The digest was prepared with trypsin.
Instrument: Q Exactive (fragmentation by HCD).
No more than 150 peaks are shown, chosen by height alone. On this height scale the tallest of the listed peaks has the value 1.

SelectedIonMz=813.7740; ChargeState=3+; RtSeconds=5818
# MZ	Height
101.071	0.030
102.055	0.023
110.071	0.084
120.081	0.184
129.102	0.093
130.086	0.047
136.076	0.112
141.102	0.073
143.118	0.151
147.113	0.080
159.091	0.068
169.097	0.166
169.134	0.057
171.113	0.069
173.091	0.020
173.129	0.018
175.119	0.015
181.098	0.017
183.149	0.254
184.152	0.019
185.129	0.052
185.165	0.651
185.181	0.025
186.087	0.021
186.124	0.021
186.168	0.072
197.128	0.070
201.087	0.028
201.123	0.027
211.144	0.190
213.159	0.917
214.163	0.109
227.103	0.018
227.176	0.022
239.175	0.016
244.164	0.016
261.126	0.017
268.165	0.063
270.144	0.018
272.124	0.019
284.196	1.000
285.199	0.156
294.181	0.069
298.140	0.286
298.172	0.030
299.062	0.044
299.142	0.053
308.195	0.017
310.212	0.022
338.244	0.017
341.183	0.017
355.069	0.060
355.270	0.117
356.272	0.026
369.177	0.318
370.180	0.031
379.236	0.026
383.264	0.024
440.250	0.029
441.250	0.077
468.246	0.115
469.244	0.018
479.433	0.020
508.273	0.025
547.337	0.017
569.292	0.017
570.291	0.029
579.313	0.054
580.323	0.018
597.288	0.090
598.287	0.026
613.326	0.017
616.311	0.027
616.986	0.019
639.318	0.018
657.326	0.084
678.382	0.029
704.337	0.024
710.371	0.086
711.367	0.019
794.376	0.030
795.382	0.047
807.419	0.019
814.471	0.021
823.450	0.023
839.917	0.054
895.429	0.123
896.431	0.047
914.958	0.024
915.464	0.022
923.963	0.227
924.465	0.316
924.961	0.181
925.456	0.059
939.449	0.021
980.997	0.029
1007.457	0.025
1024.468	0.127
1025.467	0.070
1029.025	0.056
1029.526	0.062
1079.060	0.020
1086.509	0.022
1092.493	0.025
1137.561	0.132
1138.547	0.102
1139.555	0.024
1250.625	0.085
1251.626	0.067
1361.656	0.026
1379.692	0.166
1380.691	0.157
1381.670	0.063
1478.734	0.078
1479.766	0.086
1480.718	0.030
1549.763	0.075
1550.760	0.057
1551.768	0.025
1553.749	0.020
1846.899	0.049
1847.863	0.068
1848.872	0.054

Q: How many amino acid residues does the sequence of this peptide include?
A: Its length is 22 residues.

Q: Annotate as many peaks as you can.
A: 147.113 [y1 +K], 294.181 [y2 +F], 441.250 [y3 +F], 570.291 [y4 +E], 657.326 [y5 +S], 794.376 [y6 +H], 895.429 [y7 +T], 1024.468 [y8 +E], 1137.561 [y9 +L], 569.292 [y9^2], 1250.625 [y10 +L], 1379.692 [y11 +E], 1478.734 [y12 +V], 1549.763 [y13 +A], 839.917 [y14^2 +E], 1846.899 [y16 +PA], 923.963 [y16^2], 1029.025 [y18^2 +PL], 213.159 [b2 +VI], 284.196 [b3 +A], 383.264 [b4 +V], 129.102 [y1-H2O], 130.086 [y1-NH3], 639.318 [y5-H2O], 1007.457 [y8-NH3], 1361.656 [y11-H2O], 914.958 [y16-H2O^2], 185.165 [a2], 355.270 [a4], 141.102 [PA-CO internal], 143.118 [AV-CO internal], 169.097 [PA internal], 169.134 [VP-CO internal], 171.113 [AV internal], 173.091 [AE-CO internal], 183.149 [PL-CO internal], 185.129 [IA internal], 197.128 [VP internal], 201.087 [AE internal], 211.144 [PL internal], 227.176 [LL internal], 268.165 [AVP internal], 272.124 [AEA internal], 298.140 [PAE internal], 308.195 [PLP internal], 310.212 [VPL internal], 369.177 [PAEA internal], 379.236 [PLPA internal], 468.246 [PAEAV internal], 508.273 [PLPAE internal], 579.313 [PLPAEA internal], 597.288 [PAEAVE internal], 102.055 [imm. E], 110.071 [imm. H], 120.081 [imm. F], 184.152 [PL-CO internal+i], 214.163 [b2+i], 285.199 [b3+i], 299.142 [PAE internal+i], 356.272 [a4+i], 370.180 [PAEA internal+i], 598.287 [PAEAVE internal+i], 896.431 [y7+i], 915.464 [y16-H2O^2+i], 924.465 [y16^2+i], 924.961 [y16^2+2i], 925.456 [y16^2+3i], 1025.467 [y8+i], 1029.526 [y18^2+i], 1251.626 [y10+i], 1380.691 [y11+i], 1550.760 [y13+i], 1551.768 [y13+2i]

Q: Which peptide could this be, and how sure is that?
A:
  VIAVPLPAEAVELLETHSEFFK: near certain

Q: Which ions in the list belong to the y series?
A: y1, y2, y3, y4, y5, y6, y7, y8, y9, y10, y11, y12, y13, y14, y16 and y18.